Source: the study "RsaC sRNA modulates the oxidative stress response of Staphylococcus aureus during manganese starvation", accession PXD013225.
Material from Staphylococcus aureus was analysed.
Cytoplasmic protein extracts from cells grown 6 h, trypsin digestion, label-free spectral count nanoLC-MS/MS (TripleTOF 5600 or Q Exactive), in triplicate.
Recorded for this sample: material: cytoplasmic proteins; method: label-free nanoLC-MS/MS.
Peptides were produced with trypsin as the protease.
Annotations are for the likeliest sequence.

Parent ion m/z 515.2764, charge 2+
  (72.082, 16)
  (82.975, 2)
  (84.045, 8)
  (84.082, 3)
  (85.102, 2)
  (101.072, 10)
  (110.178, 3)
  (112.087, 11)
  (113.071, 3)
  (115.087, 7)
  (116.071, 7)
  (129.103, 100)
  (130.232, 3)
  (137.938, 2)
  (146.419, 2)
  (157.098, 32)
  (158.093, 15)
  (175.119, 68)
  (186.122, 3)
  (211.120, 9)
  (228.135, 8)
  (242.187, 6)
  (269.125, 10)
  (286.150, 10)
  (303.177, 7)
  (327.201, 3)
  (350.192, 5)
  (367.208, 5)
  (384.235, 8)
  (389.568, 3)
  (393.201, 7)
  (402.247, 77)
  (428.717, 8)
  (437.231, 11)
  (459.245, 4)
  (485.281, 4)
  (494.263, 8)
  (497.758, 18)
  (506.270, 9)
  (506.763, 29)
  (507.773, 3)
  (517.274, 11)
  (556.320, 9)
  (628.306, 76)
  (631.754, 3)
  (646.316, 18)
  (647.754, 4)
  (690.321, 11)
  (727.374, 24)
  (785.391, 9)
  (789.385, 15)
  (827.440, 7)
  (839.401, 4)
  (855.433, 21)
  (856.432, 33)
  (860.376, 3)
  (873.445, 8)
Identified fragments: [(175.119, "y1 +R"), (303.177, "y2 +Q"), (402.247, "y3 +V"), (517.274, "y4 +D"), (646.316, "y5 +E"), (437.231, "y7²⁺ +AR"), (157.098, "b2 +GV"), (228.135, "b3 +A"), (384.235, "b4 +R"), (628.306, "b6 +ED"), (727.374, "b7 +V"), (855.433, "b8 +Q"), (158.093, "y1-NH3"), (286.150, "y2-NH3"), (785.391, "y6-NH3"), (393.201, "y6-NH3²⁺"), (856.432, "y7-NH3"), (428.717, "y7-NH3²⁺"), (367.208, "b4-NH3"), (129.103, "a2"), (827.440, "a8"), (506.270, "precursor-H2O²⁺"), (506.763, "precursor-NH3²⁺"), (72.082, "V immonium"), (84.045, "E-H2O immonium"), (101.072, "Q immonium"), (112.087, "R-NH3 immonium")]
Sequence: GVAREDVQR - 99%
Mods: none
Chemical formula: C41H72N16O15
Calculated monoisotopic mass: 1028.5363 Da
Precursor error: +1.9 ppm
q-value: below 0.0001
Protein match: Elongation factor Tu (tuf, P64028)
Taxon: Staphylococcus aureus
Order not shown by the fragments: G1-V2